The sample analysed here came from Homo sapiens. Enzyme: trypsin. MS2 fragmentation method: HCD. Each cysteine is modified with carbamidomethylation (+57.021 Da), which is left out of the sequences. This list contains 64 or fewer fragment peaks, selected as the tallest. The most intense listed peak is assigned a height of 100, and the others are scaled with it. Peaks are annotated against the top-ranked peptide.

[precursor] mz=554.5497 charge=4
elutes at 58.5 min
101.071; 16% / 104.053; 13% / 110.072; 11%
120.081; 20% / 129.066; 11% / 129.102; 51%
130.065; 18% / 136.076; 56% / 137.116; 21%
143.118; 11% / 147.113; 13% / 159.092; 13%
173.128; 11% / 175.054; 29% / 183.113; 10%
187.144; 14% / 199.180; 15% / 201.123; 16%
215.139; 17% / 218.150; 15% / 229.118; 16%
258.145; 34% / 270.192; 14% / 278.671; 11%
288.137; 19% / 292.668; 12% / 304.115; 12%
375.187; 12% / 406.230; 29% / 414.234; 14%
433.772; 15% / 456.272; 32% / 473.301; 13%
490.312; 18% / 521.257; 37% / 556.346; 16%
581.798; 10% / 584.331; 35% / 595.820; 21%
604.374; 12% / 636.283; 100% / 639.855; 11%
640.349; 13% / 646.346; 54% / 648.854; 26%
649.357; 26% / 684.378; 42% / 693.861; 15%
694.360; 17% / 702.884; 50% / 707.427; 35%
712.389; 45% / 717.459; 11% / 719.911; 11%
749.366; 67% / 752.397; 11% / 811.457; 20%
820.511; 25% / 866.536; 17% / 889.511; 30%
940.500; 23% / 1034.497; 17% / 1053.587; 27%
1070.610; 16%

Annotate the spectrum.
y1 +K	147.113
y2 +A	218.150
y4 +ST	406.230
y5 +D	521.257
y6 +D	636.283
y7 +L	749.366
y7^2	375.187
y10 +DAV	1034.497
y11^2 +K	581.798
y14^2 +VEL	752.397
b2 +RL	270.192
b3 +W	456.272
b4 +Q	584.331
b4^2	292.668
b5 +Q	712.389
b6 +V	811.457
b7 +E	940.500
b8 +L	1053.587
b10^2 +KD	648.854
b11^2 +A	684.378
y1-18	129.102
y2-17	201.123
y13-18^2	693.861
b10-18^2	639.855
b10-17^2	640.349
int(VE)	229.118
int(DST)	304.115
int(KDAV)	414.234
imm. Q	101.071
imm. W	159.092
b10^2+i	649.357
y13-18^2+i	694.360

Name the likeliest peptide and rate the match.
RLWQQVELKDAVLDDSTAK (prob. 0.99)

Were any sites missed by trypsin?
2, namely after R1 and K9.

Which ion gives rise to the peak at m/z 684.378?
m/z: 684.378 | Ion: b11^2 | Description: the first 11 residues (RLWQQVELKDA), charge 2+

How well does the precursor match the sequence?
Taking 554.5484 as the calculated m/z, the error equals +2.4 ppm.